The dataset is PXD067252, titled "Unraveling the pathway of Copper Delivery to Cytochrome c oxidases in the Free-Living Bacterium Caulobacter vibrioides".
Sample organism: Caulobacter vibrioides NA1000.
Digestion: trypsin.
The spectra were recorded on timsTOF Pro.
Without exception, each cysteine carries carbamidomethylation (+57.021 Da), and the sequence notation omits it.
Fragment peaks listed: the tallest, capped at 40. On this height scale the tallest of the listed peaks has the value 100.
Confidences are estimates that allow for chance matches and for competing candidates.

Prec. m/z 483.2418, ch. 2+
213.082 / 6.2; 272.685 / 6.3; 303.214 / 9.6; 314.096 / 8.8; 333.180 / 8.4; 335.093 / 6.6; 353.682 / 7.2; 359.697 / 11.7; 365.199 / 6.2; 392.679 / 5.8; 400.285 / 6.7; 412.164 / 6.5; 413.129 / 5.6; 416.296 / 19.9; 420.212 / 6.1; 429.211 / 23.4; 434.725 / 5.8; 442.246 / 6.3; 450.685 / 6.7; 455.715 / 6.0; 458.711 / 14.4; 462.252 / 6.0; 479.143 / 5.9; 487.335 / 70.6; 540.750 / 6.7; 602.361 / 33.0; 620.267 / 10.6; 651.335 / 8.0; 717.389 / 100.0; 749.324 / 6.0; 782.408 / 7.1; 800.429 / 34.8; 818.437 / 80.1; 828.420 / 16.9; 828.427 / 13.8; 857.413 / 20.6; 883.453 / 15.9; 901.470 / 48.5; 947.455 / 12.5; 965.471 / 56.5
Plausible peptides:
1) M[+15.9949]TDDAIKR (99%)
Modifications: oxidation on M1
Formula: C38H68N12O15S
Theoretical neutral mass: 964.4648 Da
Cleavages seen: 6 of 7
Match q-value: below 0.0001
Source protein: Ribosome-recycling factor (frr, B8GWS0)
Measured neutral mass: 964.469 Da
Order not shown by the fragments: K7-R8
Interpreted peaks: 717.389 y6; 818.437 y7; 487.335 y4; 965.471 parent; 800.429 y7-H2O; 602.361 y5; 416.296 y3; 303.214 y2; 479.143 b4